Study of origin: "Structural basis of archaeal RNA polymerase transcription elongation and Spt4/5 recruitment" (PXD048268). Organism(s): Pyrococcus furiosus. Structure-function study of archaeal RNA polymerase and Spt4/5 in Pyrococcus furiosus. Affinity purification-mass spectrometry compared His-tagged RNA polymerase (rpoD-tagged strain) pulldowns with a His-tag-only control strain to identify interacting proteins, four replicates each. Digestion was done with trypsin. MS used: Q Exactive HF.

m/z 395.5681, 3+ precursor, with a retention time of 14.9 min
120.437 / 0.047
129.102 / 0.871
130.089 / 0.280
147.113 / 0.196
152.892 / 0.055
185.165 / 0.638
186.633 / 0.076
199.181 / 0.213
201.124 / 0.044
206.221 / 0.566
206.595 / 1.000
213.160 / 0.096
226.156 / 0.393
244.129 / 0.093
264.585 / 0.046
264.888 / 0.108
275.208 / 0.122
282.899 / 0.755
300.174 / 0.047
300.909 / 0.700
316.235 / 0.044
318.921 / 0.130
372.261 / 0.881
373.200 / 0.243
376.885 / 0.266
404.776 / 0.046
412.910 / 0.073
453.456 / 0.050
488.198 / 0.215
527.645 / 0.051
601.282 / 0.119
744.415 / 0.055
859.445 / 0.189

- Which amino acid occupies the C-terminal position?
  Lysine, i.e. K.

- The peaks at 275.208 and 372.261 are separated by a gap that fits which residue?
  A difference of 97.053 is observed; it matches proline (P), residue mass 97.053.

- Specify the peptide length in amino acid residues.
  The peptide has 10 residues.

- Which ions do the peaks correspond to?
  147.113 (y1 +K) | 275.208 (y2 +K) | 372.261 (y3 +P) | 186.633 (y3++) | 744.415 (y6 +KED) | 859.445 (y7 +D) | 213.160 (b2 +VL) | 129.102 (y1-H2O) | 185.165 (a2) | 488.198 (internal-DKED)

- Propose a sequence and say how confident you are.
  VLIDKEDPKK [very strong, 99%]